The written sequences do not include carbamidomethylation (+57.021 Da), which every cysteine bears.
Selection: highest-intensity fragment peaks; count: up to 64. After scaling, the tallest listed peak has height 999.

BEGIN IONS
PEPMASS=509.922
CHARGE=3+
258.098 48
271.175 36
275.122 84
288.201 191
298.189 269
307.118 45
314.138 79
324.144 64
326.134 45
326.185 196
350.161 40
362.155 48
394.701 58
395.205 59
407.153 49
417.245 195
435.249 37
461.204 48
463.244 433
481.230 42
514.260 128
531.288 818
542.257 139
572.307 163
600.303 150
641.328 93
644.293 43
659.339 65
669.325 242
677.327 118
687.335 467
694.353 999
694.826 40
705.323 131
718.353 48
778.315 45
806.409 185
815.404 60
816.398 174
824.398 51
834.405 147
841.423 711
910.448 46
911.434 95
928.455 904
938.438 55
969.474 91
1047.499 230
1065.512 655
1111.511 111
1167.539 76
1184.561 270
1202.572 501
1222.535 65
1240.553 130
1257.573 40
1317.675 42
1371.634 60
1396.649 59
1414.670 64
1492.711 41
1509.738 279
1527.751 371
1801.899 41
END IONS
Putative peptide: [Delta:H(2)C(2)]-IWHHSFYNELR, 0.90
Mods: an acetaldehyde adduct on the N-terminus; Monoisotopic mass: 1526.7419 Da; Measured neutral mass: 1526.744 Da; Residues whose order the peaks leave open: none
Assigned peaks: 288.201 [y2 +LR], 417.245 [y3 +E], 531.288 [y4 +N], 694.353 [y5 +Y], 841.423 [y6 +F], 928.455 [y7 +S], 1065.512 [y8 +H], 1202.572 [y9 +H], 694.826 [y10^2 +W], 326.185 [b2 +[Delta:H(2)C(2)]-IW], 463.244 [b3 +H], 600.303 [b4 +H], 687.335 [b5 +S], 834.405 [b6 +F], 1111.511 [b8 +YN], 1240.553 [b9 +E], 677.327 [b10^2 +L], 271.175 [y2-NH3], 514.260 [y4-NH3], 824.398 [y6-NH3], 910.448 [y7-H2O], 911.434 [y7-NH3], 1047.499 [y8-H2O], 1184.561 [y9-H2O], 1371.634 [y10-NH3], 669.325 [b5-H2O], 816.398 [b6-H2O], 1222.535 [b9-H2O], 298.189 [a2], 435.249 [a3], 572.307 [a4], 659.339 [a5], 806.409 [a6], 1527.751 [precursor], 324.144 [WH internal], 362.155 [HHS internal], 407.153 [YNE internal], 461.204 [WHH internal]

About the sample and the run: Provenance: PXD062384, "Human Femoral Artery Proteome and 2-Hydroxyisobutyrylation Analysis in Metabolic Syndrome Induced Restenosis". Sample species: Homo sapiens. Protease: trypsin. Tandem mass spectra were obtained on timsTOF Pro. Charge deconvolution was applied to those fragments whose charge was readable.